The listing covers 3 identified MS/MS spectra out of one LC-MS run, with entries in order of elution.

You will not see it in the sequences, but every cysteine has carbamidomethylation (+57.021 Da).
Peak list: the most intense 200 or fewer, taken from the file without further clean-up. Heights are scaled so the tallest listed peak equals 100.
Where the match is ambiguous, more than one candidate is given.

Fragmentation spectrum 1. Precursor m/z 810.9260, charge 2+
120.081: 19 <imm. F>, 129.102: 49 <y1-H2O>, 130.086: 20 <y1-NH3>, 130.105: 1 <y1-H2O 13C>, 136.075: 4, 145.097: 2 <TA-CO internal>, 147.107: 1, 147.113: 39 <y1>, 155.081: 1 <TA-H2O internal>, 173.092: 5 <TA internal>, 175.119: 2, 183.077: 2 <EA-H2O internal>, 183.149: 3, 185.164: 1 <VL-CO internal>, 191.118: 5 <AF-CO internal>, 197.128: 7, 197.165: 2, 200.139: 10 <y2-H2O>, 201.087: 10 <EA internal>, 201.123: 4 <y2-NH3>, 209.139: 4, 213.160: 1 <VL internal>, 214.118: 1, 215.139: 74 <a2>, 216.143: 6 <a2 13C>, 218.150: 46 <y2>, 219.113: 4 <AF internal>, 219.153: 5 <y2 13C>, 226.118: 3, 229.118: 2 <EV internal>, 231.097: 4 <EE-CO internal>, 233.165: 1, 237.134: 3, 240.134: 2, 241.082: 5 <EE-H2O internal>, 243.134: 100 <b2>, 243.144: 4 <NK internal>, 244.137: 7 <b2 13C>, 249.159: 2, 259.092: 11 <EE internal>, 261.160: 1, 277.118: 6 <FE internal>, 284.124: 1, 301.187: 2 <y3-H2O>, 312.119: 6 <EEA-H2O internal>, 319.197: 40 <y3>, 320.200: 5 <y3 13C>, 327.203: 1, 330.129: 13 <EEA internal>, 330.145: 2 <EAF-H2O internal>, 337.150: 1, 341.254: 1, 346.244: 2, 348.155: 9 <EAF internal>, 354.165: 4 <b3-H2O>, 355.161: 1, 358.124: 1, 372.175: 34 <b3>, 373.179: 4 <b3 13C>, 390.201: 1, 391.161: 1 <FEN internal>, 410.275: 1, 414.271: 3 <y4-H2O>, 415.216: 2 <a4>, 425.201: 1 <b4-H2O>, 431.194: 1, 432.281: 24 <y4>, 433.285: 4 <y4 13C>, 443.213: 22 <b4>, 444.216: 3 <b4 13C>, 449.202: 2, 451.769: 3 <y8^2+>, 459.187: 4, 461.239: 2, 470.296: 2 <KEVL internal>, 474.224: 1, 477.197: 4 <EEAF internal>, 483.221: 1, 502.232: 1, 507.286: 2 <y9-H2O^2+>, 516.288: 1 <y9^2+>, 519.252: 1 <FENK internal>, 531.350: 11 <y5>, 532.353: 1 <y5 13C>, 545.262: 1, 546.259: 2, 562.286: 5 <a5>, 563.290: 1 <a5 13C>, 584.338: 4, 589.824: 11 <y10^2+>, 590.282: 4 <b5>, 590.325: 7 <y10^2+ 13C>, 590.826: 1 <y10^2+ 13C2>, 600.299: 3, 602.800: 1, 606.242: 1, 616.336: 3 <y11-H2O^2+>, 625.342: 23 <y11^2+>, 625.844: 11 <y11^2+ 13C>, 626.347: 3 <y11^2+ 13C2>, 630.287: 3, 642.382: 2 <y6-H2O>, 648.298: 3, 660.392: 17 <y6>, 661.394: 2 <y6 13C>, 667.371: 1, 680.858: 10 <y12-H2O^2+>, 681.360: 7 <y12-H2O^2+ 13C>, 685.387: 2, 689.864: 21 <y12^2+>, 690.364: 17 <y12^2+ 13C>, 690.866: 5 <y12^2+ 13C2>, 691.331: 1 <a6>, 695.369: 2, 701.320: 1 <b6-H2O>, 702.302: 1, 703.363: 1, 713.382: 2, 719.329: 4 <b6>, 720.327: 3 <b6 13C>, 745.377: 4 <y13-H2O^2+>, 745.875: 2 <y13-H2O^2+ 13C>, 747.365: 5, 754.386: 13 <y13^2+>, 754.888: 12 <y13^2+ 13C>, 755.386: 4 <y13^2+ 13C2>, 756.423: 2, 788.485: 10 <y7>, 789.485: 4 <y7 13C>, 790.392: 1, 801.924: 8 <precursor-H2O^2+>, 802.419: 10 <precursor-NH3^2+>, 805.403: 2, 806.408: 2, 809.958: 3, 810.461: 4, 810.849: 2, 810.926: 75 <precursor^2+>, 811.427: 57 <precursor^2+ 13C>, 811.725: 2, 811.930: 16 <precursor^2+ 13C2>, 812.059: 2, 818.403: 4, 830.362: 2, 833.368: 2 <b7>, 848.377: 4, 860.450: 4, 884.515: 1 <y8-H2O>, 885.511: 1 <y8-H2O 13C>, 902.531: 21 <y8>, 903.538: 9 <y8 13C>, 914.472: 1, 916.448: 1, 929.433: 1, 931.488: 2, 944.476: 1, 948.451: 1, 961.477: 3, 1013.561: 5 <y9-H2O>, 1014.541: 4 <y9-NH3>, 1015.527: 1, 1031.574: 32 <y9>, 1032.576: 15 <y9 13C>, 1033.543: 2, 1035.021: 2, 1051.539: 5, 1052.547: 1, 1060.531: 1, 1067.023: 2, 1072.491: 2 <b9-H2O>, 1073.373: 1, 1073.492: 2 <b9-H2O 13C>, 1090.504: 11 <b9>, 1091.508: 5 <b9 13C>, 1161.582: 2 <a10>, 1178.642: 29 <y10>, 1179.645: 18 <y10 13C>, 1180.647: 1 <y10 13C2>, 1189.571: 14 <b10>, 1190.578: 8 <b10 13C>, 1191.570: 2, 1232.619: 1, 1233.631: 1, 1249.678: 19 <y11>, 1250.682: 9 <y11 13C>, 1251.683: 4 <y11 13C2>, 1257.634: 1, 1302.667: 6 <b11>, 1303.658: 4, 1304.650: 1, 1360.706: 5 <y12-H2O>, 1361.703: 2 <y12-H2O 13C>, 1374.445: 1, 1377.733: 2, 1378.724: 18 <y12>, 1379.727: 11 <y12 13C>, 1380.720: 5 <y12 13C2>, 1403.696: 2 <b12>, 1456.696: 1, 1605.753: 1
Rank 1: LEEAFENKEVLTAK
Assignment confidence: 0.99
Competing matches: none in contention
Molecular formula: C72H117N17O25
Mass error: -2.0 ppm
Intensity explained: 88%
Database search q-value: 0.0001
Protein's organism: Roseburia intestinalis
Residues whose order the peaks leave open: none

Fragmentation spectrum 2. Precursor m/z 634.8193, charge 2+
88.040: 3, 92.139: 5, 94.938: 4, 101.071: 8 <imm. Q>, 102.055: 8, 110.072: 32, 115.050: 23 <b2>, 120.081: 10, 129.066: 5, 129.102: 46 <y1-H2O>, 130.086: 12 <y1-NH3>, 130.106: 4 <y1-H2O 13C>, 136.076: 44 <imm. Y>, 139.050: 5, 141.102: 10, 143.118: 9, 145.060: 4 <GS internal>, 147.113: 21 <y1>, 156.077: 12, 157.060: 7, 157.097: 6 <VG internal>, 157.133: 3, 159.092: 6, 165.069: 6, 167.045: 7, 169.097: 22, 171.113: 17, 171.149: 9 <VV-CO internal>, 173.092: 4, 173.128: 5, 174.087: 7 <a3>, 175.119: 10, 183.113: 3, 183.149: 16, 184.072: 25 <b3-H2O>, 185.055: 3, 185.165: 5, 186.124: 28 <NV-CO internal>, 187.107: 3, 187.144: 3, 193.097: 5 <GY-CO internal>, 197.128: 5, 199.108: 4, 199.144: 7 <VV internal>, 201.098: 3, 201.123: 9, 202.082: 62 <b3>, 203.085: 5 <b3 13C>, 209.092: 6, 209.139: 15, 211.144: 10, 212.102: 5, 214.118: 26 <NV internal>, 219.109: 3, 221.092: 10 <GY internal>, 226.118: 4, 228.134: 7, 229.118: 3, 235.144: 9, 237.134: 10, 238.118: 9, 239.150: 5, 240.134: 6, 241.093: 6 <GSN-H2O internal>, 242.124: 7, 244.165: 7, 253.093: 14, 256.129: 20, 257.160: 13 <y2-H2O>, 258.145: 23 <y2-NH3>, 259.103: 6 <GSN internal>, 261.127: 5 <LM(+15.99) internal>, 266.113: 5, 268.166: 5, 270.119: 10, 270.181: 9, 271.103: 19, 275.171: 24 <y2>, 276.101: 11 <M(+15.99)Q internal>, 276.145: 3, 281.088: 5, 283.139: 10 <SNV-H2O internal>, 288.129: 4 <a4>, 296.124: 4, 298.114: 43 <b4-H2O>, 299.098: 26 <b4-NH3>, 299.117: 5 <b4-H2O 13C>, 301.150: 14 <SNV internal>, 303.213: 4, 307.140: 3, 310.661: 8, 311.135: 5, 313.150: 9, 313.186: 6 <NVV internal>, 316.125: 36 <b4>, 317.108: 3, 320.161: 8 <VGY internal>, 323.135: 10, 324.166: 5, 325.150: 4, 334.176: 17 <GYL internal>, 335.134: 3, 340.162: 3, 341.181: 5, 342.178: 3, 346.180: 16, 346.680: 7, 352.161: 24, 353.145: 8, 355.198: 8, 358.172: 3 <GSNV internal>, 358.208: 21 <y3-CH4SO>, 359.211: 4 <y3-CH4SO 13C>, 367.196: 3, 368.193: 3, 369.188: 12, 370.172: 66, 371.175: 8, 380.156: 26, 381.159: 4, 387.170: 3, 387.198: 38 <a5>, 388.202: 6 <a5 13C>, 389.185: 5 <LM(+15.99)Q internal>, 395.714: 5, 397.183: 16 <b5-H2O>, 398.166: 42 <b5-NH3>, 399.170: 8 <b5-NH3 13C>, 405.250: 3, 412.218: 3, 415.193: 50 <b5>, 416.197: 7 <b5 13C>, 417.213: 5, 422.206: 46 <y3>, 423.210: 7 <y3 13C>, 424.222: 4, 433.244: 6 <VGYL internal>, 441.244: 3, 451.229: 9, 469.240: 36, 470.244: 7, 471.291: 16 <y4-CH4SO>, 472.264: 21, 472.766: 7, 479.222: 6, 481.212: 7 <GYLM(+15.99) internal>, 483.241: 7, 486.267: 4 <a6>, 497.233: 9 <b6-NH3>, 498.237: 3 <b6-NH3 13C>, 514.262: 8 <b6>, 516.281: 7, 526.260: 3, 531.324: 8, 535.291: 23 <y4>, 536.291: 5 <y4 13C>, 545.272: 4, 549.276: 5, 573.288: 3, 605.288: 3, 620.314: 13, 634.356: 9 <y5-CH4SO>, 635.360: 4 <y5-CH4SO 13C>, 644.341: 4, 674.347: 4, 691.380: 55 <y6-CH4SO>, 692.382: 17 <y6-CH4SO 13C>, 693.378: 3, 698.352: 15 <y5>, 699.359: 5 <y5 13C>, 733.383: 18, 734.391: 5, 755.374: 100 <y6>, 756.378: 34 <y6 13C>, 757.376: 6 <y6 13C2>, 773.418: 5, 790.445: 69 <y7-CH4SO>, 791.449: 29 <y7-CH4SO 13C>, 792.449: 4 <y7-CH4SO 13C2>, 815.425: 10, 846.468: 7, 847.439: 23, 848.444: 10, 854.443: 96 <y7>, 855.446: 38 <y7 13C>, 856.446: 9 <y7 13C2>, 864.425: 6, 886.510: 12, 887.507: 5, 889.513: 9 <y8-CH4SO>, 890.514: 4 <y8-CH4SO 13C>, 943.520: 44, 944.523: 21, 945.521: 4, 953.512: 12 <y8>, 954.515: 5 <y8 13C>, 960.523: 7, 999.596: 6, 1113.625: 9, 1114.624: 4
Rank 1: GGSNVVGYLM(+15.99)QK
Assignment confidence: 0.99
Competing matches: none in contention
Molecular formula: C54H89N15O18S
Mass error: +0.8 ppm
Intensity explained: 58%
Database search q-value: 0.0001
Protein's organism: Roseburia intestinalis
Residues whose order the peaks leave open: none

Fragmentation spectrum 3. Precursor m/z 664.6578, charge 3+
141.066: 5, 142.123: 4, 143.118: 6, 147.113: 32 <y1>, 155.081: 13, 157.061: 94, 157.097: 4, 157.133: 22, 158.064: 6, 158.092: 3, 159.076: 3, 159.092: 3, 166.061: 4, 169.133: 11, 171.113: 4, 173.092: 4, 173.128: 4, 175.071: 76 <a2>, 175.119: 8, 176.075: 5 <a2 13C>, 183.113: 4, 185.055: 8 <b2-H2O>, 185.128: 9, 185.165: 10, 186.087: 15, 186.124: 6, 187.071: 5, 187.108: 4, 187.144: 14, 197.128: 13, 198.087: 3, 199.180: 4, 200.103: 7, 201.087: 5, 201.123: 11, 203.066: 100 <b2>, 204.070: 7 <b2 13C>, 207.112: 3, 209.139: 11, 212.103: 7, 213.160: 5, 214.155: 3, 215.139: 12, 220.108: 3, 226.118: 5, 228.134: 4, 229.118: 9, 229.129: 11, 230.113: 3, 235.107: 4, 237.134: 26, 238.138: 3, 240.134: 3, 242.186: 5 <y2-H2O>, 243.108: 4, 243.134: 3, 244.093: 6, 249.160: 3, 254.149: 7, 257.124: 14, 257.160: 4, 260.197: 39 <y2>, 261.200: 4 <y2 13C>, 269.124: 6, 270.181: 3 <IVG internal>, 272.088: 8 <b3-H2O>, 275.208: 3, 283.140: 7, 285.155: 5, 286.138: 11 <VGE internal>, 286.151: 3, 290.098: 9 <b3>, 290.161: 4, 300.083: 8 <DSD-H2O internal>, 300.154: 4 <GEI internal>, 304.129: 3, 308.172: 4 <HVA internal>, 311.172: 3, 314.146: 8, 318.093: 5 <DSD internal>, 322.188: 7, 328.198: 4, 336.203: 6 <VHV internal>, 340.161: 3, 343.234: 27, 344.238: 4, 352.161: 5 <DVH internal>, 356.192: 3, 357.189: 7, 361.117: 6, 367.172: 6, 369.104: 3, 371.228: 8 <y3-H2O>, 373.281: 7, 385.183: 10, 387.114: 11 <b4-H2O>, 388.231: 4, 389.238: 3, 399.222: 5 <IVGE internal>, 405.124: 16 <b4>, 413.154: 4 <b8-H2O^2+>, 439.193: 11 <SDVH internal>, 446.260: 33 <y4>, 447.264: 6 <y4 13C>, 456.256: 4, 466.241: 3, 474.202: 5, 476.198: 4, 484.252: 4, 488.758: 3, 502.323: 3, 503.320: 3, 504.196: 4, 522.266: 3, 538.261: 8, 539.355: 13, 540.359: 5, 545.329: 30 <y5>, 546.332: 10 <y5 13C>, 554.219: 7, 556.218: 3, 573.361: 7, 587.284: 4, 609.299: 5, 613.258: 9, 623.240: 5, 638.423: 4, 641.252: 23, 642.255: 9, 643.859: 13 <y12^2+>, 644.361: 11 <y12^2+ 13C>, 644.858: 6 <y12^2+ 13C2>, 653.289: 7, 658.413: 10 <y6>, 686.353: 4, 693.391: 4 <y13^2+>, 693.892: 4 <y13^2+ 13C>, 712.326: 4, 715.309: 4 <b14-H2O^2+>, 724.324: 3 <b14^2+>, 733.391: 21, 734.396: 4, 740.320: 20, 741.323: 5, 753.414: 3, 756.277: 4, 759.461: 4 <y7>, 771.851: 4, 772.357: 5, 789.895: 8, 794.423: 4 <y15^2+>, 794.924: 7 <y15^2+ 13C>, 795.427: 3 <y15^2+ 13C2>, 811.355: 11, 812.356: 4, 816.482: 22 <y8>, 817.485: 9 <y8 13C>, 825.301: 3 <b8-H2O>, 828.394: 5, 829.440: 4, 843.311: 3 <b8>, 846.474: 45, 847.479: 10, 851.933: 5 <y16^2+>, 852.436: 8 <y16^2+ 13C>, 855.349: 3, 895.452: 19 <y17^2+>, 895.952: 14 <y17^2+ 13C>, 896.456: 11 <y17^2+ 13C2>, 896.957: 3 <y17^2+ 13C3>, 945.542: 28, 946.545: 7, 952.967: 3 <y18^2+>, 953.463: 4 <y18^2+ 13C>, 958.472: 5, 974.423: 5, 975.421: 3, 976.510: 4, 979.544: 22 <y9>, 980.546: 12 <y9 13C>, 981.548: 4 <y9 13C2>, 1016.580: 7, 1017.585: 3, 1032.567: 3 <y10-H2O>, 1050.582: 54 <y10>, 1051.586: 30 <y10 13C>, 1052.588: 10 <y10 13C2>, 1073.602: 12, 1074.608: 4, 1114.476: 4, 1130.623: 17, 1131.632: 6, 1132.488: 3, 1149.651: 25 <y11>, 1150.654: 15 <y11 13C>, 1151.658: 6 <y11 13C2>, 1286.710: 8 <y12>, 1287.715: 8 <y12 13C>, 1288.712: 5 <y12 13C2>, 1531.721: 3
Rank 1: SDSDSDVHVAYGTIVGEIK
Assignment confidence: 0.99
Competing matches: none in contention
Molecular formula: C85H134N22O33
Mass error: +1.6 ppm
Intensity explained: 45%
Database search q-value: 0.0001
Protein's organism: Roseburia intestinalis
Residues whose order the peaks leave open: S5-D6, G16-E17
Another precursor seems to contribute: GAAGGAVLCAELLK, 2+, precursor 665.37. Ions: b3 200.103, b4 257.124, b5 314.146, y3 373.281, b6 385.183, b7 484.252, y4 502.323, y5 573.361, y6 733.391, y7 846.474, y8 945.542, y9 1016.580, y10 1073.602, y11 1130.623

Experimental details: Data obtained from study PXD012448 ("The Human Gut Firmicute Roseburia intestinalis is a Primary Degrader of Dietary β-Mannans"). This sample is of Roseburia intestinalis L1-82 origin. The study asks how the gut Firmicute Roseburia intestinalis degrades dietary β-mannans. Cultures grown on YCFA with glucose or acetylated galactoglucomannan (AcGGM) as sole carbon source were compared by label-free proteomics of gel-fractionated proteins. Sample conditions: strain: L1-82; genome: PRJNA30005; medium: YCFA with 0.5% glucose; time: mid-exponential phase. Enzymatic digestion was performed using trypsin. Fragment spectra were generated by HCD and measured on Q Exactive.